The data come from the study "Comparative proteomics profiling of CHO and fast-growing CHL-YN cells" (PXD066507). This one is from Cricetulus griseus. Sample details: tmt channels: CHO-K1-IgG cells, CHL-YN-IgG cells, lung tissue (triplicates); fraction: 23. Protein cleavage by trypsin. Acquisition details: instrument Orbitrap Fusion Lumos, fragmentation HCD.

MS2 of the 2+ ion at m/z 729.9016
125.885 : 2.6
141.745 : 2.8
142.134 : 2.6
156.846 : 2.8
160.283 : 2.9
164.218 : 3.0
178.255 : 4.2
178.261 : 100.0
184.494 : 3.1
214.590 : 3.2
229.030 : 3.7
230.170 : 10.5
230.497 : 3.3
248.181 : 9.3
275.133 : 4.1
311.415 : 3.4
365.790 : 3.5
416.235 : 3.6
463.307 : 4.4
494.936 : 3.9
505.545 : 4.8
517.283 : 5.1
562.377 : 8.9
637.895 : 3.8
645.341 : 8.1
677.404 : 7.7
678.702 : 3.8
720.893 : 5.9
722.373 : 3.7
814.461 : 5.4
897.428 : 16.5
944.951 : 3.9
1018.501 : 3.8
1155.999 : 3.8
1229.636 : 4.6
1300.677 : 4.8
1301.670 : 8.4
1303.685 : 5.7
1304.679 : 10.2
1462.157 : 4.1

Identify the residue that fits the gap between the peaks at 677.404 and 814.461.
The interval measures 137.057 and matches histidine (H), residue mass 137.059.

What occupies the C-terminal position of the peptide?
Lysine [K].

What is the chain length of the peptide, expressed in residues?
A total of 9 residues.

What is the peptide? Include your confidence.
[TMT6plex]-GETQHDVSK[TMT6plex]
Assignment confidence: confident

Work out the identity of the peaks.
463.307 (y2+), 562.377 (y3+), 677.404 (y4+), 814.461 (y5+), 416.235 (b2+), 517.283 (b3+), 645.341 (b4+), 897.428 (b6+), 720.893 (p-H2O++), 230.170 (tag ion)